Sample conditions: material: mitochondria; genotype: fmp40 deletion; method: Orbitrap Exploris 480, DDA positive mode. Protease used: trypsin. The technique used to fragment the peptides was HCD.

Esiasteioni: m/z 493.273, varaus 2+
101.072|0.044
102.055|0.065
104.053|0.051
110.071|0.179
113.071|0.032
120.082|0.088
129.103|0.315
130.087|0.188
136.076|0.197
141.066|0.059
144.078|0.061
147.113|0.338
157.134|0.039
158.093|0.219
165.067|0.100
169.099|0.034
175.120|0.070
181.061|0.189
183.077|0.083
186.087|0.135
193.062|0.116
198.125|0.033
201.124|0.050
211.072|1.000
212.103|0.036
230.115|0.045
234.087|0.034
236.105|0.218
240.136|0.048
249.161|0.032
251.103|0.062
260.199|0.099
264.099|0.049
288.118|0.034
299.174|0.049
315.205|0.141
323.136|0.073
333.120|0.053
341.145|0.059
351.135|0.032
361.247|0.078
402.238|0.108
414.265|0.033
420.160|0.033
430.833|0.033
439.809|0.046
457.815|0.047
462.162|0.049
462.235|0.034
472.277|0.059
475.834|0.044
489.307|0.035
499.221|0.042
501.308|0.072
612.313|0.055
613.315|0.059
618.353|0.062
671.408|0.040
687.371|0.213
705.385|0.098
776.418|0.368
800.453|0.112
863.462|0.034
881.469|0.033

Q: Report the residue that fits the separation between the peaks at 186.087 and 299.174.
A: A residue mass of 113.084, that of leucine or isoleucine (L/I), matches the observed gap of 113.087.

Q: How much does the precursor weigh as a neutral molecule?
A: Mass (neutral) 984.531 Da, computed as (m/z − 1.00728) × 2.

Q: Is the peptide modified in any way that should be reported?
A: No reportable modification.

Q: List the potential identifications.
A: NALGEVSPAK
ID confidence: 99%

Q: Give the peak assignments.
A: immonium E (102.055), y1-H2O+ (129.103), y1-NH3+ (130.087), y1+ (147.113), a2+ (158.093), b2+ (186.087), y2-NH3+ (201.124), b3+ (299.174), y3+ (315.205), y4+ (402.238), y5+ (501.308), y6-NH3+ (613.315), y7+ (687.371), y8+ (800.453)

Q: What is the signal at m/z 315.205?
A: m/z 315.205 is labelled y3+, which refers to the last 3 residues (PAK), charge 1+.

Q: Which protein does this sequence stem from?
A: Genetic interactor of prohibitin 5, mitochondrial (GEP5, Q12393), residues 205 to 214.